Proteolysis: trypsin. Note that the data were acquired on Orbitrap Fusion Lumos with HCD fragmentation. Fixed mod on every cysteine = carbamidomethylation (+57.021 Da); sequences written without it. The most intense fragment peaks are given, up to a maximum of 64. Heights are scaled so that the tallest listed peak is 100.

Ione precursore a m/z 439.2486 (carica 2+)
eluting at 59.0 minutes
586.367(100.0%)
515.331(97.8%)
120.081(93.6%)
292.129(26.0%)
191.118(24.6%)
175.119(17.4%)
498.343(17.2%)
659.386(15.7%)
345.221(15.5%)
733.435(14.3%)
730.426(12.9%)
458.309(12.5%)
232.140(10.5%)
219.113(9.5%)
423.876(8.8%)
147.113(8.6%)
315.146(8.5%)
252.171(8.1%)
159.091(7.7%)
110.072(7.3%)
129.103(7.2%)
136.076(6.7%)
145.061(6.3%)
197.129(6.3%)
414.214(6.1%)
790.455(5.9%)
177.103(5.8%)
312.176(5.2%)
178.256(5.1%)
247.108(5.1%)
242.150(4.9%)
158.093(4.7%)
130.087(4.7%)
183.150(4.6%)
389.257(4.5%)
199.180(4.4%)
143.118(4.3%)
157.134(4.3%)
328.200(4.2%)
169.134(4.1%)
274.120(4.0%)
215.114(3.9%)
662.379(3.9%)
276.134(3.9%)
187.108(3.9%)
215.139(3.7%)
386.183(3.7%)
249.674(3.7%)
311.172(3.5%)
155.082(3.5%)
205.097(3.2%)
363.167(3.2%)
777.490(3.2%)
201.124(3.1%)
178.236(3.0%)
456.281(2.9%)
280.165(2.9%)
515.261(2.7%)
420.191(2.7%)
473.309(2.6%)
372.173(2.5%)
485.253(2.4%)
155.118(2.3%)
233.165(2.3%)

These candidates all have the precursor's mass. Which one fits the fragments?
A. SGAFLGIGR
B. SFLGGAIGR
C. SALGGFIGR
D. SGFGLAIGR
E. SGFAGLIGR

Answer: E

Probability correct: 99%
Assigned peaks: 586.367 (y6) | 515.331 (y5) | 120.081 (imm(F)) | 292.129 (b3) | 191.118 (int FA-CO) | 175.119 (y1) | 345.221 (y3) | 733.435 (y7) | 458.309 (y4) | 232.140 (y2) | 219.113 (int FA) | 145.061 (b2) | 790.455 (y8) | 177.103 (int GF-CO) | 242.150 (int AGL) | 158.093 (y1-NH3) | 328.200 (y3-NH3) | 274.120 (b3-H2O) | 215.114 (y2-NH3) | 276.134 (int GFA) | 205.097 (int GF) | 363.167 (b4) | 515.261 (b6-H2O) | 420.191 (b5)